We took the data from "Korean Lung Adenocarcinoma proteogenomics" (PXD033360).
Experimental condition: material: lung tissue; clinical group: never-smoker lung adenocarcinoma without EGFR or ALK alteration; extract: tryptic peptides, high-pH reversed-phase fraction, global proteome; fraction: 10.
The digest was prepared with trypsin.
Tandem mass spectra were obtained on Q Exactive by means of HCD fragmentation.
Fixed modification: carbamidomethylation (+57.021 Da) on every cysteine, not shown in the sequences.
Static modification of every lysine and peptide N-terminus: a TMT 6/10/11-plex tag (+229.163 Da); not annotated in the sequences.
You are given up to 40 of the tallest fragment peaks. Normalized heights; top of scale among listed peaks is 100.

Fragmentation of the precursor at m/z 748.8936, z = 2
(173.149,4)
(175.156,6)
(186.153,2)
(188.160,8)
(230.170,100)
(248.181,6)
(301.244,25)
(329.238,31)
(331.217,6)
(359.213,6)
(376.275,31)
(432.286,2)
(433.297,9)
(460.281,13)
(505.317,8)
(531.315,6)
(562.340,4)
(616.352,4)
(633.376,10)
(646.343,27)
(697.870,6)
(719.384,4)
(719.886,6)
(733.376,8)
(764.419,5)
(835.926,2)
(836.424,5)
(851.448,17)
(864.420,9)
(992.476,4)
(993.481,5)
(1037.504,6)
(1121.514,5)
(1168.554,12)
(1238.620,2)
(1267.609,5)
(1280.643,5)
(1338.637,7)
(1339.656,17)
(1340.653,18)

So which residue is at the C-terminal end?
Lysine, written K.

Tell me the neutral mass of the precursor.
(m/z − 1.00728) × 2 = 1495.773 Da.

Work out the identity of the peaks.
230.170 -> intact tag; 301.244 -> a1; 329.238 -> b1; 376.275 -> y1; 432.286 -> a2; 460.281 -> b2; 505.317 -> y2; 531.315 -> b3; 616.352 -> y3-NH3; 633.376 -> y3; 646.343 -> b4; 733.376 -> b5; 764.419 -> y4; 836.424 -> a6; 851.448 -> y5; 864.420 -> b6; 992.476 -> b7; 993.481 -> b7 isotope; 1037.504 -> y7; 1121.514 -> b8; 1168.554 -> y8

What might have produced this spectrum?
VMADSMQEK 99%

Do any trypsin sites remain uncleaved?
Zero.

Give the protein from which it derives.
Caspase-4 (CASP4, P49662), residues 56 to 64.

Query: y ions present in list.
y1, y2, y3, y4, y5, y7 and y8.

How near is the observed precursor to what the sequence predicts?
The expected m/z is 748.8963, making the error -3.6 ppm.